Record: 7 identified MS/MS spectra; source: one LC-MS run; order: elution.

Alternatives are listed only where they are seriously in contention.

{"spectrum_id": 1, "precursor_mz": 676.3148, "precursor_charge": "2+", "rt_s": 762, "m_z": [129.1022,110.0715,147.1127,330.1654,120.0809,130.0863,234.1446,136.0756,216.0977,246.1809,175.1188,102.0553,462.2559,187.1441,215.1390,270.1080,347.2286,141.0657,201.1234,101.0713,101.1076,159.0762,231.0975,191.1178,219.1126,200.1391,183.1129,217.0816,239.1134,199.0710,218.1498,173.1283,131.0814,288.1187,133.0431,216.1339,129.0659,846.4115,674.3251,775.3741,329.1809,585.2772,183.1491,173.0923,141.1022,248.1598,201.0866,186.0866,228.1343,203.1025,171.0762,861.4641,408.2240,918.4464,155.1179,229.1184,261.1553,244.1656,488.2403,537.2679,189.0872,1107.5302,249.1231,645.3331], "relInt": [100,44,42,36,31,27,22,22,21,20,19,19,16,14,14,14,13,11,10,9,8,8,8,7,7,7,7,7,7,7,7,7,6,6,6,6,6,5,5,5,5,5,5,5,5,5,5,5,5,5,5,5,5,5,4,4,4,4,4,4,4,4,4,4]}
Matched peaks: 147.1127 = y1+ +K; 408.2240 = y3+ +NF; 537.2679 = y4+ +E; 674.3251 = y5+ +H; 775.3741 = y6+ +T; 846.4115 = y7+ +A; 159.0762 = b2+ +AS; 288.1187 = b3+ +E; 129.1022 = y1-H2O+; 130.0863 = y1-NH3+; 141.0657 = b2-H2O+; 270.1080 = b3-H2O+; 131.0814 = a2+; 101.1076 = imm. K; 102.0553 = imm. E; 110.0715 = imm. H; 120.0809 = imm. F
Shortlist:
1) ASEFAATHENFK | 0.90

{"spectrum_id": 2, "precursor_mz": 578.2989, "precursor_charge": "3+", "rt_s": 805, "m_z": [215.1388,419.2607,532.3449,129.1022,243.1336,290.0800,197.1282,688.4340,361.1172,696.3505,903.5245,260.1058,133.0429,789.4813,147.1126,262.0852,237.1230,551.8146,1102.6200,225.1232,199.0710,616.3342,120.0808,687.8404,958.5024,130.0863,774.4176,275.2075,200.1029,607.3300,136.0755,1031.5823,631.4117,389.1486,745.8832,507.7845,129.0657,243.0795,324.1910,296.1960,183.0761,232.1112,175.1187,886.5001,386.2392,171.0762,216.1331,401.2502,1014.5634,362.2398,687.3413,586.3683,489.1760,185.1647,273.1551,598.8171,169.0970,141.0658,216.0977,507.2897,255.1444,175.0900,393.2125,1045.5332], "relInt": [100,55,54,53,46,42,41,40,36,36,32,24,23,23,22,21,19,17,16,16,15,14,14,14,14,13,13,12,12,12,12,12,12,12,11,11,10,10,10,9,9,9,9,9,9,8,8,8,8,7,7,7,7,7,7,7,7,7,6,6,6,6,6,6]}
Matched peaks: 147.1126 = y1+ +K; 275.2075 = y2+ +K; 362.2398 = y3+ +S; 419.2607 = y4+ +G; 532.3449 = y5+ +I; 631.4117 = y6+ +V; 688.4340 = y7+ +G; 789.4813 = y8+ +T; 903.5245 = y9+ +N; 1031.5823 = y10+ +Q; 1102.6200 = y11+ +A; 551.8146 = y11++; 616.3342 = y12++ +E; 696.3505 = y13++ +C(cam); 745.8832 = y14++ +V; 243.1336 = b2+ +EL; 129.1022 = y1-H2O+; 130.0863 = y1-NH3+; 401.2502 = y4-H2O+; 386.2392 = y8-H2O++; 886.5001 = y9-NH3+; 1014.5634 = y10-NH3+; 507.2897 = y10-H2O++; 507.7845 = y10-NH3++; 607.3300 = y12-H2O++; 687.3413 = y13-H2O++; 687.8404 = y13-NH3++; 225.1232 = b2-H2O+; 324.1910 = b3-H2O+; 215.1388 = a2+; 200.1029 = int(AQ); 216.0977 = int(NT); 216.1331 = int(SK); 232.1112 = int(VC(cam)-CO); 255.1444 = int(GSK-H2O); 260.1058 = int(VC(cam)); 262.0852 = int(C(cam)E-CO); 273.1551 = int(GSK); 290.0800 = int(C(cam)E); 361.1172 = int(C(cam)EA); 389.1486 = int(VC(cam)E); 489.1760 = int(C(cam)EAQ); 133.0429 = imm. C(cam)
Shortlist:
1) ELVC(cam)EAQNTGVIGSKK | 0.90

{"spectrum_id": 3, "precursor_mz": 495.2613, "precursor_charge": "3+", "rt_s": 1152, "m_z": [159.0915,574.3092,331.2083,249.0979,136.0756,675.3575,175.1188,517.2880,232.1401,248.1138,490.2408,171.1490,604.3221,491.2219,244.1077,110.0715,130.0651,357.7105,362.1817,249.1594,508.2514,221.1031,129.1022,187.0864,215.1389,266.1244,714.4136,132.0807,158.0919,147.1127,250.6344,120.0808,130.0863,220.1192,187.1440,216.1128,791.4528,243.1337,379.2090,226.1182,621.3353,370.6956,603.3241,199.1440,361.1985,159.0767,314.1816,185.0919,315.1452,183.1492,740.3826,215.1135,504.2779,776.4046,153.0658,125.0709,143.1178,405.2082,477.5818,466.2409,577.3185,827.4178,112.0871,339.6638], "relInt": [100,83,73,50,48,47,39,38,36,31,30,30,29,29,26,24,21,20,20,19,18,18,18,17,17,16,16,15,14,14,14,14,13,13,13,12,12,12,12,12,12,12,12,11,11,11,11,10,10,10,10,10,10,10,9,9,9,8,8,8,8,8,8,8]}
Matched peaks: 175.1188 = y1+ +R; 232.1401 = y2+ +G; 331.2083 = y3+ +V; 517.2880 = y4+ +W; 574.3092 = y5+ +G; 675.3575 = y6+ +T; 776.4046 = y7+ +T; 266.1244 = b2+ +QH; 379.2090 = b3+ +I; 508.2514 = b4+ +E; 621.3353 = b5+ +I; 405.2082 = b7++ +ST; 158.0919 = y1-NH3+; 215.1135 = y2-NH3+; 314.1816 = y3-NH3+; 250.6344 = y4-NH3++; 248.1138 = b2-H2O+; 249.0979 = b2-NH3+; 361.1985 = b3-H2O+; 362.1817 = b3-NH3+; 490.2408 = b4-H2O+; 491.2219 = b4-NH3+; 603.3241 = b5-H2O+; 159.0767 = int(TG); 215.1389 = int(IE-CO); 216.1128 = int(GW-CO); 243.1337 = int(IE); 244.1077 = int(GW); 110.0715 = imm. H; 112.0871 = imm. R-NH3; 159.0915 = imm. W
Shortlist:
1) QHIEISTTGWVGR | 0.99

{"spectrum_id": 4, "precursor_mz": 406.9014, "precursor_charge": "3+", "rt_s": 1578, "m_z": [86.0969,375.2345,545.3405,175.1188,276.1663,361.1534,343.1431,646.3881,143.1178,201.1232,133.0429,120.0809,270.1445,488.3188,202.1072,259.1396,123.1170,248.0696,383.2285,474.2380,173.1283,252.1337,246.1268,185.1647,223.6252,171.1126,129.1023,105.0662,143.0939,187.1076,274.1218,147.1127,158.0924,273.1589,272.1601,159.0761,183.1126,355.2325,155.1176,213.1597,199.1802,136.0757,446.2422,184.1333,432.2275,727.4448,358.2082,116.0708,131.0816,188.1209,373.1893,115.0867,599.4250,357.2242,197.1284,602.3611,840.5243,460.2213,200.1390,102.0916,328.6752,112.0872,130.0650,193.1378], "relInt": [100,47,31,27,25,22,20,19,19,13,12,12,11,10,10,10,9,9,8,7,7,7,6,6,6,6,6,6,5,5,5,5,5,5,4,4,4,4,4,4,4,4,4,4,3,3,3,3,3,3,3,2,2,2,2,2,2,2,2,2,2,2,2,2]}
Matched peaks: 175.1188 = y1+ +R; 276.1663 = y2+ +T; 375.2345 = y3+ +V; 188.1209 = y3++; 488.3188 = y4+ +L; 545.3405 = y5+ +G; 646.3881 = y6+ +T; 201.1232 = b2+ +LS; 361.1534 = b3+ +C(cam); 474.2380 = b4+ +L; 158.0924 = y1-NH3+; 259.1396 = y2-NH3+; 357.2242 = y3-H2O+; 358.2082 = y3-NH3+; 727.4448 = y7-H2O+; 840.5243 = y8-H2O+; 183.1126 = b2-H2O+; 343.1431 = b3-H2O+; 173.1283 = a2+; 446.2422 = a4+; 131.0816 = int(TG-CO); 143.1178 = int(GL-CO); 159.0761 = int(TG); 171.1126 = int(GL); 185.1647 = int(LV-CO); 213.1597 = int(LV); 246.1268 = int(C(cam)L-CO); 248.0696 = int(SC(cam)); 272.1601 = int(TGL); 274.1218 = int(C(cam)L); 373.1893 = int(C(cam)LV); 460.2213 = int(SC(cam)LV); 86.0969 = imm. L/I; 112.0872 = imm. R-NH3; 133.0429 = imm. C(cam)
Shortlist:
1) LSC(cam)LVTGLVTR | 0.99

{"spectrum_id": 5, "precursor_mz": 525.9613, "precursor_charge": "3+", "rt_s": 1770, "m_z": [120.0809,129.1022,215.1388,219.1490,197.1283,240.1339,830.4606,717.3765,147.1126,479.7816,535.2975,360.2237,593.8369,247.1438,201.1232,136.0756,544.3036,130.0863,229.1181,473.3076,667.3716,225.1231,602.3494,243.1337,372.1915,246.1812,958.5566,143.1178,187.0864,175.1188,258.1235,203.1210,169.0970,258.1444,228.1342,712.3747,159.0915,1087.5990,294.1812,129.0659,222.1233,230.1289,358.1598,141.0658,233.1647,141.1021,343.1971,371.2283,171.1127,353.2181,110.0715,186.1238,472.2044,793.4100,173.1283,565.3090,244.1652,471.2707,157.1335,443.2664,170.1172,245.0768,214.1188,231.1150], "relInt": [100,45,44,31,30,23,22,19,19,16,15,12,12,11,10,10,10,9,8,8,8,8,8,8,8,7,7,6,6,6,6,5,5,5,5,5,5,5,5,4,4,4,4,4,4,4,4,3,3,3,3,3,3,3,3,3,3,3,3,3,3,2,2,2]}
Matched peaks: 147.1126 = y1+ +K; 246.1812 = y2+ +V; 360.2237 = y3+ +N; 473.3076 = y4+ +I; 602.3494 = y5+ +E; 717.3765 = y6+ +D; 830.4606 = y7+ +L; 958.5566 = y8+ +K; 479.7816 = y8++; 1087.5990 = y9+ +E; 544.3036 = y9++; 593.8369 = y10++ +V; 667.3716 = y11++ +F; 243.1337 = b2+ +EL; 129.1022 = y1-H2O+; 130.0863 = y1-NH3+; 343.1971 = y3-NH3+; 471.2707 = y8-NH3++; 535.2975 = y9-H2O++; 225.1231 = b2-H2O+; 372.1915 = b3-H2O+; 215.1388 = a2+; 186.1238 = int(NV-CO); 201.1232 = int(VE-CO); 214.1188 = int(NV); 219.1490 = int(FV-CO); 228.1342 = int(IN); 229.1181 = int(VE); 240.1339 = int(EK-H2O); 245.0768 = int(DE); 247.1438 = int(FV); 258.1444 = int(EK); 353.2181 = int(EKL-H2O); 358.1598 = int(LDE); 371.2283 = int(EKL); 472.2044 = int(DEIN); 120.0809 = imm. F
Shortlist:
1) ELFVEKLDEINVK | 0.99

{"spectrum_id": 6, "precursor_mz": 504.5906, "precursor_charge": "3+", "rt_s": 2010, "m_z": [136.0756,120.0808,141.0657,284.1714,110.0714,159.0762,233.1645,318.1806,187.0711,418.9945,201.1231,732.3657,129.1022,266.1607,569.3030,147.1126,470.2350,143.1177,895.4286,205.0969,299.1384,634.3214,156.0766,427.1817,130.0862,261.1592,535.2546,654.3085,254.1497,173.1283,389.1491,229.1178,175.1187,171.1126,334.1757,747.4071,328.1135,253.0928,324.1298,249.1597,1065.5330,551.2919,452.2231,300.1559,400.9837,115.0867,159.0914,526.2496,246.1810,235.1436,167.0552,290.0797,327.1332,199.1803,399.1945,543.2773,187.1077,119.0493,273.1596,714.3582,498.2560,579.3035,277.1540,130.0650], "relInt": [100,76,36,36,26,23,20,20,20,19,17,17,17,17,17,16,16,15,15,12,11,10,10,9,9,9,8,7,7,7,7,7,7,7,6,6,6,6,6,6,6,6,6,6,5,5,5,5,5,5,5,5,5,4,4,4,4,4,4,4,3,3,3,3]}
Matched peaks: 147.1126 = y1+ +K; 284.1714 = y2+ +H; 399.1945 = y3+ +D; 470.2350 = y4+ +A; 569.3030 = y5+ +V; 732.3657 = y6+ +Y; 895.4286 = y7+ +Y; 1065.5330 = y9+ +GL; 187.0711 = b2+ +AD; 300.1559 = b3+ +L; 129.1022 = y1-H2O+; 130.0862 = y1-NH3+; 266.1607 = y2-H2O+; 452.2231 = y4-H2O+; 551.2919 = y5-H2O+; 714.3582 = y6-H2O+; 159.0762 = a2+; 143.1177 = int(GL-CO); 171.1126 = int(GL); 201.1231 = int(DL-CO); 205.0969 = int(FG); 229.1178 = int(DL); 233.1645 = int(LF-CO); 249.1597 = int(LY-CO); 253.0928 = int(DH); 261.1592 = int(LF); 277.1540 = int(LY); 299.1384 = int(YY-CO); 318.1806 = int(LFG); 324.1298 = int(ADH); 327.1332 = int(YY); 334.1757 = int(GLY); 110.0714 = imm. H; 120.0808 = imm. F; 136.0756 = imm. Y
Shortlist:
1) ADLFGLYYVADHK | 0.99
Probably mixed in: VPDDVQILVC(cam)EVK (3+), giving 246.1810 = y2+; 427.1817 = b4+; 526.2496 = b5+; 535.2546 = y4+; 634.3214 = y5+; 654.3085 = b6+; 747.4071 = y6+

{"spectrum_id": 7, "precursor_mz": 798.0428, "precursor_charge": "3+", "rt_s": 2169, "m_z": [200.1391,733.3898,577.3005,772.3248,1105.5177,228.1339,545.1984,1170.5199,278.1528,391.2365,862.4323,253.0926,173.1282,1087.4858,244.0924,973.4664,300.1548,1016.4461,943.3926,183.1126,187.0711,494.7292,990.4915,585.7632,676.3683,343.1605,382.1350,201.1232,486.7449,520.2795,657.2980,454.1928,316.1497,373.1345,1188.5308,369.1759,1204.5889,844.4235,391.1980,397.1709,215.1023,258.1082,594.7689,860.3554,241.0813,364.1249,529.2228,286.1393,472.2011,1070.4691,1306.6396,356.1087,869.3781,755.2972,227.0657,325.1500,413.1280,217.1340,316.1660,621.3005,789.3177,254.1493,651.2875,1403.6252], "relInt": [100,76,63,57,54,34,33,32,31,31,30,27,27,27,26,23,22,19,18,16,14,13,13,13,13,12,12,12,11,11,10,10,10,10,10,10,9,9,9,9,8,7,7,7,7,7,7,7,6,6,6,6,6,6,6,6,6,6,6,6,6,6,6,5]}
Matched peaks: 278.1528 = y2+ +MK; 391.2365 = y3+ +L; 520.2795 = y4+ +E; 577.3005 = y5+ +G; 676.3683 = y6+ +V; 733.3898 = y7+ +G; 862.4323 = y8+ +E; 990.4915 = y9+ +Q; 1105.5177 = y10+ +D; 1204.5889 = y11+ +V; 228.1339 = b2+ +NI; 391.1980 = b3+ +Y; 657.2980 = b5+ +EH; 772.3248 = b6+ +D; 869.3781 = b7+ +P; 1016.4461 = b8+ +F; 1087.4858 = b9+ +A; 1188.5308 = b10+ +T; 594.7689 = b10++; 844.4235 = y8-H2O+; 973.4664 = y9-NH3+; 486.7449 = y9-H2O++; 755.2972 = b6-NH3+; 1170.5199 = b10-H2O+; 585.7632 = b10-H2O++; 200.1391 = a2+; 173.1282 = int(TV-CO); 183.1126 = int(TV-H2O); 187.0711 = int(EG); 201.1232 = int(TV); 215.1023 = int(VD); 244.0924 = int(DQ); 253.0926 = int(HD); 258.1082 = int(QE); 286.1393 = int(EGV); 300.1548 = int(GEL); 316.1497 = int(TVD); 316.1660 = int(PFA); 343.1605 = int(VDQ); 364.1249 = int(EHD-H2O); 373.1345 = int(DQE); 382.1350 = int(EHD); 472.2011 = int(VDQE); 545.1984 = int(YEHD)
Shortlist:
1) NIYEHDPFATVDQEGVGELMK | 0.99

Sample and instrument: Peptides were generated by digestion with trypsin. Recorded with HCD fragmentation (instrument: Q Exactive).